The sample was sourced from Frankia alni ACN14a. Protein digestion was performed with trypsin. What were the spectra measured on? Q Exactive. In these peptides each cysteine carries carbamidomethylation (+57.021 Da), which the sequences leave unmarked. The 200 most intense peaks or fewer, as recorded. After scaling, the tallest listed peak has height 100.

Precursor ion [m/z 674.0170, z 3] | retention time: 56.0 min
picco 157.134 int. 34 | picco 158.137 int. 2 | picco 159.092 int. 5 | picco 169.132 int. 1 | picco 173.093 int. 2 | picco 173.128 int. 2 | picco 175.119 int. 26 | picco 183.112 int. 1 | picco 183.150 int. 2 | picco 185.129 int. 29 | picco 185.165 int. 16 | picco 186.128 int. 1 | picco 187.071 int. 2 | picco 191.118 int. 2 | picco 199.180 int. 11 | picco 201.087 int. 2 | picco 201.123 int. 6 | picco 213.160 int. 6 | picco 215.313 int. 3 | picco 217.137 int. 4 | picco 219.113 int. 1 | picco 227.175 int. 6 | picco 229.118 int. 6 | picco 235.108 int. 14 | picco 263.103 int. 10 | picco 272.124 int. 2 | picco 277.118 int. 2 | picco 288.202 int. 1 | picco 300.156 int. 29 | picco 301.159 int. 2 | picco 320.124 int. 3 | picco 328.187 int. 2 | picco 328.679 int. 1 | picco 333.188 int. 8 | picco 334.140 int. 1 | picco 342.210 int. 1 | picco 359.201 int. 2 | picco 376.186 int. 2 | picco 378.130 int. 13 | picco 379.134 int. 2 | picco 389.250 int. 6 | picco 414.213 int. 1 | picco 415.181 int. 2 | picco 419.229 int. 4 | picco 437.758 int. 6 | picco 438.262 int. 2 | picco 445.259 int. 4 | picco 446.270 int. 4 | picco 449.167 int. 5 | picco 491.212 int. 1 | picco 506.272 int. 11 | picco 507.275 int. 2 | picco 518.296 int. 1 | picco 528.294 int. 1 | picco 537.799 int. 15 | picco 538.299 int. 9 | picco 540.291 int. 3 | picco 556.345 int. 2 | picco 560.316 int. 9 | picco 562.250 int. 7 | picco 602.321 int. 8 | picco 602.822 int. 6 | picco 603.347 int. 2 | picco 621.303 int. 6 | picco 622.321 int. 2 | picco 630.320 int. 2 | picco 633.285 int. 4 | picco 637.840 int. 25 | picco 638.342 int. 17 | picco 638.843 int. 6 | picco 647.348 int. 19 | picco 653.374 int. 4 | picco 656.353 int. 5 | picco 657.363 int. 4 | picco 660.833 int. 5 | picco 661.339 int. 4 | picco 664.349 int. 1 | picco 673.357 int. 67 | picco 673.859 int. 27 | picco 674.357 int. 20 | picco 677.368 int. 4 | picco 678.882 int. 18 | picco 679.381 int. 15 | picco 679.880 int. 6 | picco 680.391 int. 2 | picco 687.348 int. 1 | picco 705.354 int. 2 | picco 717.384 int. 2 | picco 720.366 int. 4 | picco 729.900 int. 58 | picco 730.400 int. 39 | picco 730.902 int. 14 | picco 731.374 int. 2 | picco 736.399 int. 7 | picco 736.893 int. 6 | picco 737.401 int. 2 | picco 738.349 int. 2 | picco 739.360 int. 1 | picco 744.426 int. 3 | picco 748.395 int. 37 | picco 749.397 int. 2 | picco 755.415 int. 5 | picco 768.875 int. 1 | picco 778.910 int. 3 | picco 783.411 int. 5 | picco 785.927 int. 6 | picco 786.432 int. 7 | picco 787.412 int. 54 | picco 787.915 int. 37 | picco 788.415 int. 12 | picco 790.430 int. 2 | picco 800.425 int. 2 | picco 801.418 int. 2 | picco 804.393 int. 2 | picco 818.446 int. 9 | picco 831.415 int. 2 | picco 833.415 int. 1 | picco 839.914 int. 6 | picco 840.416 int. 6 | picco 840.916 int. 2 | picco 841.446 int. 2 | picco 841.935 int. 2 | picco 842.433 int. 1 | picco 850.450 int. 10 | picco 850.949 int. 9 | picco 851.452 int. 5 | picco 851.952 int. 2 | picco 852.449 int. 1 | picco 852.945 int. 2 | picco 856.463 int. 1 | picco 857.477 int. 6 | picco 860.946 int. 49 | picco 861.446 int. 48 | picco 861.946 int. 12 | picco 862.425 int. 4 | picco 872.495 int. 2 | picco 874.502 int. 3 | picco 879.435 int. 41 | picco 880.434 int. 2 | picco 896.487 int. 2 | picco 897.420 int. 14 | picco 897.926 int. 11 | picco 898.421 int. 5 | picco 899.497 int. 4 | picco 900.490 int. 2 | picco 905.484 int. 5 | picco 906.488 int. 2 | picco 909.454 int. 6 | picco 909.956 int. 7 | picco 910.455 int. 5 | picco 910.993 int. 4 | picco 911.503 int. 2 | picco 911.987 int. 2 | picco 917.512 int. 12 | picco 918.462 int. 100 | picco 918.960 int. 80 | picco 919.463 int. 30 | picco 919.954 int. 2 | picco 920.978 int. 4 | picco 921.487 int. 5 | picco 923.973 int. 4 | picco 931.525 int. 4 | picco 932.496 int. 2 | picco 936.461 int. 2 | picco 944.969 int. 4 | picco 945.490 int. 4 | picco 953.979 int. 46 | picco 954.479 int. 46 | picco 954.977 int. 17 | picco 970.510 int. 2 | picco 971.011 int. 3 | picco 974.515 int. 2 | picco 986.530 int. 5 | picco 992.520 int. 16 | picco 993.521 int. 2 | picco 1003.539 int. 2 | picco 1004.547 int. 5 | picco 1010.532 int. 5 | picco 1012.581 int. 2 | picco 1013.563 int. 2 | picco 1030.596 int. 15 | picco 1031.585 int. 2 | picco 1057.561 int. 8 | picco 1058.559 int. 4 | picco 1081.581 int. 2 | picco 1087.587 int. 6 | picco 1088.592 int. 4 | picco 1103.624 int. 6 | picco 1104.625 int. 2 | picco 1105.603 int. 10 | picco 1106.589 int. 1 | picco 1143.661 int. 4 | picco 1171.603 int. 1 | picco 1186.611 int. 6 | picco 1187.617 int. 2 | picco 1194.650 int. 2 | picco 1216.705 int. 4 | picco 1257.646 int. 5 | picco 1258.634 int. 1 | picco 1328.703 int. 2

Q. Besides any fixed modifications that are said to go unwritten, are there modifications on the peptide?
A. No modifications to list.

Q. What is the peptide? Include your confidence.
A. LADFDLAAEAESLRETIR (99%)

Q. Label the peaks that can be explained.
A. 157.134 = a2, 158.137 = a2 isotope, 173.093 = int. AE-CO, 173.128 = int. SL-CO, 175.119 = y1, 183.112 = int. SL-H2O, 185.129 = b2, 187.071 = int. AD, 201.087 = int. AE, 201.123 = int. SL, 229.118 = int. DL, 235.108 = int. DF-CO, 263.103 = int. DF, 272.124 = int. AAE, 288.202 = y2, 300.156 = b3, 301.159 = b3 isotope, 334.140 = int. ADF, 376.186 = int. FDL, 378.130 = int. DFD, 379.134 = int. DFD isotope, 389.250 = y3, 437.758 = y7^2+, 438.262 = y7^2+ isotope, 449.167 = int. ADFD, 491.212 = int. DFDL, 518.296 = y4, 537.799 = y9^2+, 538.299 = y9^2+ isotope, 562.250 = b5, 602.321 = y10^2+, 602.822 = y10^2+ isotope, 637.840 = y11^2+, 638.342 = y11^2+ isotope, 638.843 = y11^2+ 2nd isotope, 664.349 = y12-H2O^2+, 729.900 = y13^2+, 730.400 = y13^2+ isotope, 730.902 = y13^2+ 2nd isotope, 787.412 = y14^2+, 787.915 = y14^2+ isotope, 788.415 = y14^2+ 2nd isotope, 857.477 = y7-NH3, 860.946 = y15^2+, 861.446 = y15^2+ isotope, 861.946 = y15^2+ 2nd isotope, 909.454 = y16-H2O^2+, 909.956 = y16-H2O^2+ isotope, 910.455 = y16-H2O^2+ 2nd isotope, 918.462 = y16^2+, 918.960 = y16^2+ isotope, 919.463 = y16^2+ 2nd isotope, 944.969 = y17-H2O^2+, 953.979 = y17^2+, 954.479 = y17^2+ isotope, 954.977 = y17^2+ 2nd isotope, 986.530 = y8-NH3, 1057.561 = y9-NH3, 1058.559 = y9-NH3 isotope, 1186.611 = y10-NH3, 1187.617 = y10-NH3 isotope, 1257.646 = y11-NH3
Looks chimeric with: LVDFKNTVLIMTSNLGTR (3+, m/z 674.71): 213.160 = b2, 328.187 = b3, 333.188 = y3, 446.270 = y4, 560.316 = y5, 603.347 = b5, 647.348 = y6, 748.395 = y7, 818.446 = b7, 879.435 = y8, 917.512 = b8, 992.520 = y9, 1030.596 = b9, 1105.603 = y10